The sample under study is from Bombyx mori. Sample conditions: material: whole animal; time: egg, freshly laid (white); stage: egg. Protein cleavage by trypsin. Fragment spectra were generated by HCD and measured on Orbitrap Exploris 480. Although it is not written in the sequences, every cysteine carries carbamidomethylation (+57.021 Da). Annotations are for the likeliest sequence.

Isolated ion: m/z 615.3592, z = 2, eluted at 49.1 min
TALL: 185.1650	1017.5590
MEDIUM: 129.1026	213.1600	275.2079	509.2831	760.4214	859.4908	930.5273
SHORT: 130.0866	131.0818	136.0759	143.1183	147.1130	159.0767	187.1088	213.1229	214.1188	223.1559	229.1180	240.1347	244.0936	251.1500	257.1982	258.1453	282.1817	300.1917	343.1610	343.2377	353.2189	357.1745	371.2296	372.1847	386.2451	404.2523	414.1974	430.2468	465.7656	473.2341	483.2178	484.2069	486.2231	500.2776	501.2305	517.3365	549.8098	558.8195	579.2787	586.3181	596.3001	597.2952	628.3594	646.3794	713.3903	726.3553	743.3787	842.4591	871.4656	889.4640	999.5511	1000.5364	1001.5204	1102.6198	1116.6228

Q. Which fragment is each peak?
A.
147.1130,y1
275.2079,y2
404.2523,y3
517.3365,y4
646.3794,y5
760.4214,y6
859.4908,y7
430.2468,y7 2+
930.5273,y8
465.7656,y8 2+
1017.5590,y9
509.2831,y9 2+
1116.6228,y10
558.8195,y10 2+
213.1600,b2
300.1917,b3
371.2296,b4
713.3903,b7
129.1026,y1-H2O
130.0866,y1-NH3
257.1982,y2-H2O
386.2451,y3-H2O
842.4591,y7-NH3
999.5511,y9-H2O
1000.5364,y9-NH3
500.2776,y9-H2O 2+
549.8098,y10-H2O 2+
282.1817,b3-H2O
353.2189,b4-H2O
185.1650,a2
131.0818,internal-SA-CO
159.0767,internal-SA
187.1088,internal-VS
214.1188,internal-VN
240.1347,internal-EK-H2O
244.0936,internal-NE
258.1453,internal-EK
343.1610,internal-VNE
357.1745,internal-NEI
414.1974,internal-AVNE
486.2231,internal-NEIE

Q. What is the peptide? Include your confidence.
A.
* LVSAVNEIEKK: very strong, 99%

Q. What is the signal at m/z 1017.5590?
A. That's y9 at m/z 1017.5590, in other words the last 9 residues (SAVNEIEKK), charge 1+.

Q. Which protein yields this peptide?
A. arginine kinase (AK, K4PWX1), residues 275 to 285; number of other genes with the same peptide: 1.

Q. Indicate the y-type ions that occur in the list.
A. y1, y2, y3, y4, y5, y6, y7, y8, y9 and y10.

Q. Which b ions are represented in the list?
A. b2, b3, b4 and b7.